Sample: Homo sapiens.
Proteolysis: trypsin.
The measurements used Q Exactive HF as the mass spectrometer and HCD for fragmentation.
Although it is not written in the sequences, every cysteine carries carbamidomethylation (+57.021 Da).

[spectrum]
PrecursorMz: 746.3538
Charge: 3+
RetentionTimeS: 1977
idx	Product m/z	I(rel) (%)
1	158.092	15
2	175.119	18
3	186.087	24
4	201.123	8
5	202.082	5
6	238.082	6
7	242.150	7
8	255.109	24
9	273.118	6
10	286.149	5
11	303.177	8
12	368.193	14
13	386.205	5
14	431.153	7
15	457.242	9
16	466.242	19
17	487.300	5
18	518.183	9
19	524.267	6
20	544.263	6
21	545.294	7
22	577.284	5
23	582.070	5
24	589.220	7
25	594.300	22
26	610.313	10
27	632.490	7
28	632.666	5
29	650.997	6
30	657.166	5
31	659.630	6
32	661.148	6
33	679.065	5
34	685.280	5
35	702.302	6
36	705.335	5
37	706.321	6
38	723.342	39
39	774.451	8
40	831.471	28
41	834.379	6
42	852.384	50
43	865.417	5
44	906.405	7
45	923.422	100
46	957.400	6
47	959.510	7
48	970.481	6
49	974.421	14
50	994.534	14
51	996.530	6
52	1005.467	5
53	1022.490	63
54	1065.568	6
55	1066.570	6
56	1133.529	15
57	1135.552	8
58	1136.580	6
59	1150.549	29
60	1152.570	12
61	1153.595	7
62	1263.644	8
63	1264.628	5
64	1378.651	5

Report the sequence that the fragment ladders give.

The neutral mass of the precursor (m/z 746.3538, 3+) is 2236.040 Da.

y-ion series, C-terminus onward, starting at 19.018 (water plus a proton):
y1 175.119: +156.101 = R
y2 303.177: +128.058 = Q
y3 466.242: +163.065 = Y
y4 594.300: +128.058 = Q
y5 723.342: +129.042 = E
y6 852.384: +129.042 = E
y7 923.422: +71.038 = A
y8 1022.490: +99.068 = V
y9 1150.549: +128.059 = Q
y10 1263.644: +113.095 = L/I
From the last y ion to the whole peptide (MH+): 973.40 = residues left unassigned

b ions in order from the N-terminus, measured from a proton (1.007):
b2 186.087: +185.080 = perhaps A + N, or G + Q (order unknown)
b3 273.118: +87.031 = S
b4 386.205: +113.087 = L/I
b5 457.242: +71.037 = A
b? 974.421: +517.179 = residues left unassigned

Result: [gap 185.080]SLA[gap 517.179]LQVAEEQYQR, incomplete where a mass is shown. L = Leu or Ile.

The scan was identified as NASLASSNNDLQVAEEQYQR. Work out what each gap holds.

- NA: calculated 185.080, observed 185.080
- SSNND: calculated 517.177, observed 517.179
Whole peptide: calculated 2236.036 Da, measured 2236.040.

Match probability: 99%
Identified fragments: {"y1": 175.12, "y2": 303.18, "y3": 466.24, "y4": 594.30, "y5": 723.34, "y6": 852.38, "y7": 923.42, "y8": 1022.49, "y9": 1150.55, "y10": 1263.64, "y11": 1378.65, "b2": 186.09, "b3": 273.12, "b4": 386.21, "b5": 457.24, "b10": 974.42, "y2-17": 286.15, "y5-18": 705.34, "y5-17": 706.32, "y6-18": 834.38, "y7-17": 906.41, "y8-17": 1005.47, "y9-17": 1133.53, "b3-18": 255.11, "b4-18": 368.19, "b10-17": 957.40, "a2": 158.09, "int. SL": 201.12, "int. SN": 202.08, "int. LQ": 242.15, "int. SNND": 431.15}